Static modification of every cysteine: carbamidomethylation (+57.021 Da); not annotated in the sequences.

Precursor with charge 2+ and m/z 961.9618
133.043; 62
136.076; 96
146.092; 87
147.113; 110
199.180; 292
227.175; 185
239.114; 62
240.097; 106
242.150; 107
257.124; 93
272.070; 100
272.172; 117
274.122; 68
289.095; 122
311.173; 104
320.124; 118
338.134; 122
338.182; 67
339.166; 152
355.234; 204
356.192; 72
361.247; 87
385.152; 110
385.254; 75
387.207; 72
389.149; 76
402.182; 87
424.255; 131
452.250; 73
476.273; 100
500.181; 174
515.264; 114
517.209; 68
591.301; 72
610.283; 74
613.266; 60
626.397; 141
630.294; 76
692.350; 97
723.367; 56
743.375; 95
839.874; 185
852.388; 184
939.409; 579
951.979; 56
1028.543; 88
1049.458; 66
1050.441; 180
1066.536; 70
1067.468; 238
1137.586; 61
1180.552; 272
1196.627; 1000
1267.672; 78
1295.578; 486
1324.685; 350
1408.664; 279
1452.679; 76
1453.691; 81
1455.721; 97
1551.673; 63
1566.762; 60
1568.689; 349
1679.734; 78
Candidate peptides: {"LLQCLDLQSCTDDTLK": 0.99}
Mods: only the fixed ones | Error: -1.8 ppm | Bond coverage: 12 of 15 | From protein: Long chain fatty acid CoA ligase (GL50803_00113892, A8B690) | Position in protein: 271-286 | Species: Giardia intestinalis | Stretches of unproven order: S9-C10, T14-L15
Assignments: 133.043 -> imm. C(cam); 147.113 -> y1; 199.180 -> a2; 227.175 -> b2; 242.150 -> int(LQ); 274.122 -> int(CL); 289.095 -> int(QC); 355.234 -> b3; 361.247 -> y3; 389.149 -> int(CLD); 402.182 -> int(LQC); 476.273 -> y4; 515.264 -> b4; 517.209 -> int(QCLD); 591.301 -> y5; 692.350 -> y6; 743.375 -> b6; 839.874 -> y14-H2O++; 939.409 -> y8; 1049.458 -> y9-H2O; 1050.441 -> y9-NH3; 1067.468 -> y9; 1180.552 -> y10; 1295.578 -> y11; 1408.664 -> y12; 1551.673 -> y13-NH3; 1568.689 -> y13; 1679.734 -> y14-NH3

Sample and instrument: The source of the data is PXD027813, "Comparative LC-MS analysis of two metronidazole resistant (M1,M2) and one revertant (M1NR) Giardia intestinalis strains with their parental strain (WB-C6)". The sample was obtained from Giardia lamblia ATCC 50803. Sample details: material: trophozoite cells; medium: TYI-S-33; strain: WB-C6; genotype: parental, metronidazole sensitive. Protein cleavage by trypsin. Fragment spectra were generated by HCD and measured on Q Exactive Plus.